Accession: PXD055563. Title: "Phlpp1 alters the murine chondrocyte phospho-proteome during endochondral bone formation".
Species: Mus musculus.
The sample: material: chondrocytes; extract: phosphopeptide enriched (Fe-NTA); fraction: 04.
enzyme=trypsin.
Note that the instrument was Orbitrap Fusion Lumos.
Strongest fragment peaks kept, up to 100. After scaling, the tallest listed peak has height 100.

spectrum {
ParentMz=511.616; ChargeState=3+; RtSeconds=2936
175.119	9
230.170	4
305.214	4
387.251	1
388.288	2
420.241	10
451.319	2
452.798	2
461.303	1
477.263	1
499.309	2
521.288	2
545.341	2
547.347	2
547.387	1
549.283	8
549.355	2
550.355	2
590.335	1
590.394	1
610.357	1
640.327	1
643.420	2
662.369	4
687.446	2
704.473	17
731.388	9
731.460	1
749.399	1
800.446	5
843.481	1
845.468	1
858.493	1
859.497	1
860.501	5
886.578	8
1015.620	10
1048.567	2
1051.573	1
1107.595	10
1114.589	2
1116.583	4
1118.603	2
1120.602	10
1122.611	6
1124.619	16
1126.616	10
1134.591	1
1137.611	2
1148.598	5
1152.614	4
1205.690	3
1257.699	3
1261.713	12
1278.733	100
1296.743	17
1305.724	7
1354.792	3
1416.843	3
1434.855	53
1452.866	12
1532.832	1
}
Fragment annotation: 175.12 y1; 704.47 y3; 420.24 b1; 549.28 b2; 662.37 b3; 590.39 y2-NH3; 687.45 y3-NH3; 387.25 y4-H3PO4++; 886.58 y5-H3PO4; 1015.62 y6-H3PO4; 731.39 b4-H3PO4; 521.29 a2; 1532.83 parent; 305.21 whole tag
Suggested sequence: (+304.21)-DELS(+79.97)PK(+304.21)R
Confidence: very high, 98%
Mods: a TMTpro tag on the N-terminus, phosphorylation on S4 and a TMTpro tag on K6
Formula: C51[13C]14H112N13[15N]4O22P
Cleavages seen: 5 of 6
From protein: NGFI-A-binding protein 1 (Nab1, Q61122)
Taxon: Mus musculus
Neutral mass: 1531.826 Da